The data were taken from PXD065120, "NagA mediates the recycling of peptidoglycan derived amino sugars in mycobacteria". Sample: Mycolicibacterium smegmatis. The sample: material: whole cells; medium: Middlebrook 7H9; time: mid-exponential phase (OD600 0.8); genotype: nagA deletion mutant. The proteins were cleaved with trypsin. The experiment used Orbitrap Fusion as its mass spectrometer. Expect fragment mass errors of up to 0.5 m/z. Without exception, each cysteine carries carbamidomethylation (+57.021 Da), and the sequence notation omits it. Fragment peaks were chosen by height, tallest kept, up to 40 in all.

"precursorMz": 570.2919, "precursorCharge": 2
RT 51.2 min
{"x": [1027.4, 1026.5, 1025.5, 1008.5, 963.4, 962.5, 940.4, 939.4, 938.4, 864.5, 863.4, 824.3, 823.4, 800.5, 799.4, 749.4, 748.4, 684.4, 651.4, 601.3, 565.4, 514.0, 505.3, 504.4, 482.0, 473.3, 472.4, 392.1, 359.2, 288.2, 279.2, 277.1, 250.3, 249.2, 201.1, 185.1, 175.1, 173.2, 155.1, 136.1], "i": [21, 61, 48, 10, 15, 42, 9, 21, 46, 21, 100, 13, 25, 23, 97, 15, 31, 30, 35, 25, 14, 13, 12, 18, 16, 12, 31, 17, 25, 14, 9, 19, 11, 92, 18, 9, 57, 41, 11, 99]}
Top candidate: IYDM[+15.9949]ELALR
Confidence: 99%
Modifications: oxidation on M4
Monoisotopic mass: 1138.5692 Da
Error: +0.0 ppm
Explained intensity: 54%
Protein's organism: Mycolicibacterium smegmatis
Precursor neutral mass: 1138.569 Da
Fragment annotation: [(863.4, "y7"), (136.1, "imm. Y"), (249.2, "a2"), (1026.5, "y8"), (175.1, "y1"), (748.4, "y6"), (472.4, "y4"), (359.2, "y3"), (601.3, "y5"), (864.5, "y7 13C"), (1027.4, "y8 13C"), (277.1, "b2"), (392.1, "b3"), (749.4, "y6 13C"), (288.2, "y2"), (514.0, "y8^2"), (473.3, "y4 13C"), (1008.5, "y8-18")]